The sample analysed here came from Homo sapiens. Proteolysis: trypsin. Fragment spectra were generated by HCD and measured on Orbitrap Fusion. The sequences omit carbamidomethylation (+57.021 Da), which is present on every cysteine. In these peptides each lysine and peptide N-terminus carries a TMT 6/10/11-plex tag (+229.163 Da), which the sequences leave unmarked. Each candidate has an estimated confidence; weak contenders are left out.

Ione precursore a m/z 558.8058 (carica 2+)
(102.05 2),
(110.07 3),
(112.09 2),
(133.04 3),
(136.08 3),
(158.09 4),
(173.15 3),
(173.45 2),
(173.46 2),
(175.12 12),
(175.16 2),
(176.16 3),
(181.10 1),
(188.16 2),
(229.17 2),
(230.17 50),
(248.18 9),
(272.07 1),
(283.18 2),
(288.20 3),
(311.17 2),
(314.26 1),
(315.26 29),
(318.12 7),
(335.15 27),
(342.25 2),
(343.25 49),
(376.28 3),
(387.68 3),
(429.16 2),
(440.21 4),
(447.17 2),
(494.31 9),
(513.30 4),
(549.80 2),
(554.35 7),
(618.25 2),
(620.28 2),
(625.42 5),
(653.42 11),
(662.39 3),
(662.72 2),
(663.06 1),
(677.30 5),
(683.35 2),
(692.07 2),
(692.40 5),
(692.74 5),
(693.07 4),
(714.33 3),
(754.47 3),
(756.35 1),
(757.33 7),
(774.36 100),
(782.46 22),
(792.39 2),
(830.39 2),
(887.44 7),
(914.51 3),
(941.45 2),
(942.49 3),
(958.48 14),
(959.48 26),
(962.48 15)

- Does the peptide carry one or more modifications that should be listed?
  No modification to report.

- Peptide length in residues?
  It contains 8 residues.

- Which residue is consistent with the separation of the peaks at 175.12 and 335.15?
  Taking the difference yields 160.03, in agreement with cysteine (C) with carbamidomethylation, residue mass 160.03.

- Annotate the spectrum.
  175.12,y1
335.15,y2
620.28,y5
677.30,y6
774.36,y7
387.68,y7 2+
343.25,b1
554.35,b4
653.42,b5
782.46,b6
942.49,b7
158.09,y1-NH3
318.12,y2-NH3
447.17,y3-NH3
756.35,y7-H2O
757.33,y7-NH3
315.26,a1
625.42,a5
754.47,a6
549.80,prec-H2O 2+
311.17,int. PGGV
440.21,int. PGGVE
102.05,immonium E
112.09,immonium R-NH3
133.04,immonium C(cam)
230.17,tag ion

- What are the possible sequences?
  LPGGVECR
How sure: confident, 99%

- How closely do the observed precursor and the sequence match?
  Compared with the calculated m/z (558.8053), the error amounts to +0.9 ppm.

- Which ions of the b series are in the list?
  b1, b4, b5, b6 and b7.